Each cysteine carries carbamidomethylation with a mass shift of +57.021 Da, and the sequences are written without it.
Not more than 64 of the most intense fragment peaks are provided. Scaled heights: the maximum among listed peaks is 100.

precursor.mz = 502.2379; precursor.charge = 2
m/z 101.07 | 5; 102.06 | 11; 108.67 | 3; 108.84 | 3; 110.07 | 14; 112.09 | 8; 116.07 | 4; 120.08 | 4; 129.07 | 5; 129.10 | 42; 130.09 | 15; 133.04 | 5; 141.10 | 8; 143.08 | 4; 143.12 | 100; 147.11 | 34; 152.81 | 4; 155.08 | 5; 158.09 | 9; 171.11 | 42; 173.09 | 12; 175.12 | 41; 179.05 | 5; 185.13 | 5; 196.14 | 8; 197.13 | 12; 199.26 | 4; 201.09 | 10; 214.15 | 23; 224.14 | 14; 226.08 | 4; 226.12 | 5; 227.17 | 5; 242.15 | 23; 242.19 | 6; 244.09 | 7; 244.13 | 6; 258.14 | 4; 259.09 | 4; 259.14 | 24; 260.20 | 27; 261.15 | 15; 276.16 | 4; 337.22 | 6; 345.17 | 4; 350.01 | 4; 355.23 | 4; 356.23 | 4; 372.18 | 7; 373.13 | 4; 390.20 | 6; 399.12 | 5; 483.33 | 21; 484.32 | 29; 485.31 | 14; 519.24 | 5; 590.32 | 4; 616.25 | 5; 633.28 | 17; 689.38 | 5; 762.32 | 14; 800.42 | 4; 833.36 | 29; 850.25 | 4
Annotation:
ion	m/z
E immonium	102.06
y1-H2O	129.10
y1-NH3	130.09
a2	143.12
y1	147.11
b2	171.11
internal-AE-CO	173.09
internal-LA	185.13
internal-AE	201.09
a3	214.15
b3-H2O	224.14
internal-EN-H2O	226.08
b3	242.15
internal-EN	244.09
y2-NH3	244.13
internal-EE	259.09
y2	261.15
y3-H2O	372.18
internal-ENE	373.13
y3	390.20
y4	519.24
y5-NH3	616.25
y5	633.28
y6	762.32
y7	833.36
Assignment: GLAENEENK (confidence 99%)
Mods: none | Theoretical neutral mass: 1002.4618 Da | Precursor error: -0.6 ppm | Share of listed intensity explained: 58% | Protein match: Membralin (TMEM259, Q4ZIN3) | Position in protein: 272-280 | Observed mass: 1002.461 Da | Order not shown by the fragments: G1-L2

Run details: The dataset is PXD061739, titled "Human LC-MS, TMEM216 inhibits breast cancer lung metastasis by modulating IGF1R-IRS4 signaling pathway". Sample species: Homo sapiens. Sample details: strain: 293FT; material: cells; genotype: Flag-TMEM216 expression; treatment: Flag pull-down, bait TMEM216; extract: anti-Flag affinity eluate, SDS-PAGE gel band. Protein digestion was performed with trypsin. Instrument and fragmentation method: Q Exactive, HCD.